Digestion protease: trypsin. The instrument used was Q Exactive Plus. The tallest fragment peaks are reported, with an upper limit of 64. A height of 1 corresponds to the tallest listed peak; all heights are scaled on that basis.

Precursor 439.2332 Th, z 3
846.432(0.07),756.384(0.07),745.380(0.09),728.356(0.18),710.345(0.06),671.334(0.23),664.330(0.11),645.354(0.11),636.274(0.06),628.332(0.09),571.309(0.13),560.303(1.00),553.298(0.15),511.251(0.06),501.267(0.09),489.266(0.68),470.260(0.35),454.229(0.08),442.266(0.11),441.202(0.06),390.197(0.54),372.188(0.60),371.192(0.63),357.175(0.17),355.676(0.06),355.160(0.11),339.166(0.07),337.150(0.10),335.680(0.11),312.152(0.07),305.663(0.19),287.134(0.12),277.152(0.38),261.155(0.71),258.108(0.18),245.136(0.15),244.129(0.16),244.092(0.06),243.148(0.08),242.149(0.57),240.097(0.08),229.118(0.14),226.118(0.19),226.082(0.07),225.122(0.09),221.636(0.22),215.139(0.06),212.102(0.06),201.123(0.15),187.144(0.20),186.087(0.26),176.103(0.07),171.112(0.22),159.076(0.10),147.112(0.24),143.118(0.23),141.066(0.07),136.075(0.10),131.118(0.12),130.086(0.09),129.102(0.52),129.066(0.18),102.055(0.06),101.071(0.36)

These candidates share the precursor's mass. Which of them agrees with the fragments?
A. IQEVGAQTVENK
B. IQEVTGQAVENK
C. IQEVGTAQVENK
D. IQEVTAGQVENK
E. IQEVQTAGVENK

Candidate B.

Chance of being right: 0.99
Ion assignments: 147.112 y1 +K | 261.155 y2 +N | 390.197 y3 +E | 489.266 y4 +V | 245.136 y4 2+ | 560.303 y5 +A | 745.380 y7 +GQ | 846.432 y8 +T | 242.149 b2 +IQ | 371.192 b3 +E | 470.260 b4 +V | 571.309 b5 +T | 628.332 b6 +G | 756.384 b7 +Q | 129.102 y1-H2O | 130.086 y1-NH3 | 244.129 y2-NH3 | 372.188 y3-H2O | 671.334 y6-NH3 | 335.680 y6-H2O 2+ | 728.356 y7-NH3 | 225.122 b2-NH3 | 553.298 b5-H2O | 442.266 a4 | 141.066 int. TG-H2O | 143.118 int. AV-CO | 159.076 int. TG | 171.112 int. AV | 186.087 int. GQ | 201.123 int. VT | 226.082 int. EN-H2O | 229.118 int. EV | 240.097 int. QE-H2O | 244.092 int. EN | 258.108 int. QE | 287.134 int. TGQ | 339.166 int. QEV-H2O | 357.175 int. QEV | 101.071 imm(Q) | 102.055 imm(E)